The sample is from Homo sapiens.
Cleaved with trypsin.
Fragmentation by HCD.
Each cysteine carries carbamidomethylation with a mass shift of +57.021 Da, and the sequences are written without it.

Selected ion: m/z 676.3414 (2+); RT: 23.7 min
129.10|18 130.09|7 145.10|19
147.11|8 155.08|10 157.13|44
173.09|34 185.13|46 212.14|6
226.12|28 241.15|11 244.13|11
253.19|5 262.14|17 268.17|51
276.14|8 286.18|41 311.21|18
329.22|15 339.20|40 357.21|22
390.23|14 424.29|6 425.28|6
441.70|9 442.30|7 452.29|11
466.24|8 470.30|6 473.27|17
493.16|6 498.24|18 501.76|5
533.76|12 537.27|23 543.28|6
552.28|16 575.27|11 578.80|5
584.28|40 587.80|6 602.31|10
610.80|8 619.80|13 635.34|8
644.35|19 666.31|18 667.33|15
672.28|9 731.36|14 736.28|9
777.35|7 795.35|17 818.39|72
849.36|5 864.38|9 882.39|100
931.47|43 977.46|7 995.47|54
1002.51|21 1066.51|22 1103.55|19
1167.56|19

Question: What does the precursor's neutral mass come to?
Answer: Mass (neutral) 1350.668 Da, computed as (m/z − 1.00728) × 2.

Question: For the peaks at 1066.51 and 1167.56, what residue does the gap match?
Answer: Taking the difference yields 101.05, in agreement with threonine (T), residue mass 101.05.

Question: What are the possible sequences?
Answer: LATALSEEM(+15.99)KDK, 99%

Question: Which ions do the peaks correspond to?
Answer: y7+ = 882.39; y7-CH4SO+ = 818.39; y8+ = 995.47; b3-H2O+ = 268.17; b2+ = 185.13; a2+ = 157.13; y8-CH4SO+ = 931.47; b3+ = 286.18; b4-H2O+ = 339.20; y10++ = 584.28; int AT = 173.09; y4+ = 537.27; b4+ = 357.21; y9+ = 1066.51; y9-CH4SO+ = 1002.51; parent-CH4SO++ = 644.35; y10+ = 1167.56; y10-CH4SO+ = 1103.55; int AT-CO = 145.10; y1-H2O+ = 129.10; y5+ = 666.31; y8++ = 498.24; y4-CH4SO+ = 473.27; y6+ = 795.35; y2+ = 262.14; y10-CH4SO++ = 552.28; parent-H2O++ = 667.33; a4+ = 329.22; y6-CH4SO+ = 731.36; y3+ = 390.23; y11++ = 619.80; y9++ = 533.76; b5-H2O+ = 452.29; y10-H2O++ = 575.27; y2-H2O+ = 244.13; int AT-H2O = 155.08; y5-CH4SO+ = 602.31; y7-H2O+ = 864.38; y7++ = 441.70; y1+ = 147.11; y8-CH4SO++ = 466.24; y11-H2O++ = 610.80; int M(+15.99)K = 276.14; y8-H2O+ = 977.46; y1-NH3+ = 130.09; y6-H2O+ = 777.35; a5+ = 442.30; y11-CH4SO++ = 587.80; int SEEM(+15.99) = 493.16; b5+ = 470.30; y9-CH4SO++ = 501.76

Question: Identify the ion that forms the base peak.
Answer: The annotation at m/z 882.39 is y7+, which stands for the last 7 residues (SEEMKDK), charge 1+.

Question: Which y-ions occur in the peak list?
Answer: y1, y2, y3, y4, y5, y6, y7, y8, y9, y10 and y11.

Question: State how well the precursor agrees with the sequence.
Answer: The computed m/z is 676.3423; the error is therefore -1.4 ppm.

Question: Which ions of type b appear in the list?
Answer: b2, b3, b4 and b5.